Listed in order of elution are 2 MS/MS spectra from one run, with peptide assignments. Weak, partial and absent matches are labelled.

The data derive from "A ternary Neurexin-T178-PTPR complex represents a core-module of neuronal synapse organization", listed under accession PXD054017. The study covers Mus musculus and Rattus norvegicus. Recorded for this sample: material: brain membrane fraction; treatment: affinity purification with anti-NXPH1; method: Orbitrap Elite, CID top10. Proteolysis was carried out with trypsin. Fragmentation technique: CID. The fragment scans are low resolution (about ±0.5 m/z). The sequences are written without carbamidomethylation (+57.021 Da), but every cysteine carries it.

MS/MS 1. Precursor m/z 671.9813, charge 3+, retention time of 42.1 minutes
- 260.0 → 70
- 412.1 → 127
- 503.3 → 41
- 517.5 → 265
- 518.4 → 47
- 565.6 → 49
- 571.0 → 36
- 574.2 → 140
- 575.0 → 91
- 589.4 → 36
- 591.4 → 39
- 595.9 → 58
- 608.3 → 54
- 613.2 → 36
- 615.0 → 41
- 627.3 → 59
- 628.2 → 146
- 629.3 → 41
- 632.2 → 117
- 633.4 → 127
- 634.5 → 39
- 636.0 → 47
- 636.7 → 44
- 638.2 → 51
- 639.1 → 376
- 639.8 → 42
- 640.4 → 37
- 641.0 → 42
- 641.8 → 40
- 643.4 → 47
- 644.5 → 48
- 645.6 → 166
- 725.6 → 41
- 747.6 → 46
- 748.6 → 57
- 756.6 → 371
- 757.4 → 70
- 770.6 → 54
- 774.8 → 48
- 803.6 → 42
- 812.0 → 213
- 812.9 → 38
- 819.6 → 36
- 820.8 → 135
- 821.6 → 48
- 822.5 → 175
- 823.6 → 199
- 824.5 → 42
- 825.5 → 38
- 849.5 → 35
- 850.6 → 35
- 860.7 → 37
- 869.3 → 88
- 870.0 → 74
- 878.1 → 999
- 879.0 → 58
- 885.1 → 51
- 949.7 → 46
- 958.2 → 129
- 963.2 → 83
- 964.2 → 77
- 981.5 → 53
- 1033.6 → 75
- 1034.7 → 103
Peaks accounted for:
- y6, 725.6
- y7 +P, 822.5
- y7 2+, 412.1
- y9 +PN, 1033.6
- y9 2+, 517.5
- y10 2+ +N, 574.2
- y13 2+ +CGF, 756.6
- y15 2+ +N[+0.9840]Q, 878.1
- y16 2+ +C, 958.2
- b4, 503.3
- b8, 981.5
- b11 2+ +PNP, 645.6
- y16 3+ or y11-H2O 2+, 639.1
- y14 2+ or b14 2+, 820.8
ID: VCN[+0.9840]QCGFNPNPHLTQVK
Confidence in the match: uncertain, 55%
Lower-ranked matches: VCNQ[+0.9840]CGFNPNPHLTQVK (outside chance, 35%)
Localization is not certain.

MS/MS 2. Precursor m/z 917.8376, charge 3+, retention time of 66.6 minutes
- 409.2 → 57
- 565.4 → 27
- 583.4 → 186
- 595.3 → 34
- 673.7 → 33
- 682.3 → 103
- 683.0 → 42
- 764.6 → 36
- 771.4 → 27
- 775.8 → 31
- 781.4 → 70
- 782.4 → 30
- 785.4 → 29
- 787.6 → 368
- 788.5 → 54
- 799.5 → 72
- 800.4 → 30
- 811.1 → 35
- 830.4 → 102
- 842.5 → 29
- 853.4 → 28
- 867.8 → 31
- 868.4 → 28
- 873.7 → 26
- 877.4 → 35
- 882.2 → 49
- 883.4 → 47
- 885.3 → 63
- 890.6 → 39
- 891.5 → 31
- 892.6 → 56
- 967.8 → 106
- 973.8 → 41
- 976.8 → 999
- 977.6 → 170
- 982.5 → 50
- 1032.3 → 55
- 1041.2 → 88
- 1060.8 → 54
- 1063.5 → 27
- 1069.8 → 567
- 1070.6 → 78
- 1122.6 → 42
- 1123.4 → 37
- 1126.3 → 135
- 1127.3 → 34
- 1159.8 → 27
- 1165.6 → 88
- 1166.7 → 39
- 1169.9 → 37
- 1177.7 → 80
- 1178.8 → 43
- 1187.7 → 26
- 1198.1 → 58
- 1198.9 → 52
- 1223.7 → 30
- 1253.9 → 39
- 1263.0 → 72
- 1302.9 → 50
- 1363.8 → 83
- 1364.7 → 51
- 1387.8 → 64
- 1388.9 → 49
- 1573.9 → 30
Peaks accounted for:
- y3 +PHR, 409.2
- y5 +GV, 565.4
- y8 +PPA, 830.4
- y10 +QQ[-17.0265], 1069.8
- y13 2+ +PTP, 683.0
- y15 2+ +PL, 787.6
- y19 2+, 976.8
- y22 2+ +LGE, 1126.3
- b8, 799.5
- b12, 1177.7
- b14 +PL, 1387.8
- b6-H2O, 595.3
- b8-H2O, 781.4
- b12-H2O, 1159.8
- b10 or y19-H2O 2+, 967.8
- b8-H2O iso1, 782.4
- b8 iso1, 800.4
- b12 iso1, 1178.8
- b14 iso1, 1388.9
ID: LLEGSLGEPAPLPLPTPQQ[-17.0265]PPAGVPHR
Confidence in the match: outside chance, 30%
Lower-ranked matches: LLEGSLGEPAPLPLPTPQ[-17.0265]QPPAGVPHR (outside chance, 30%)
Localization is not certain.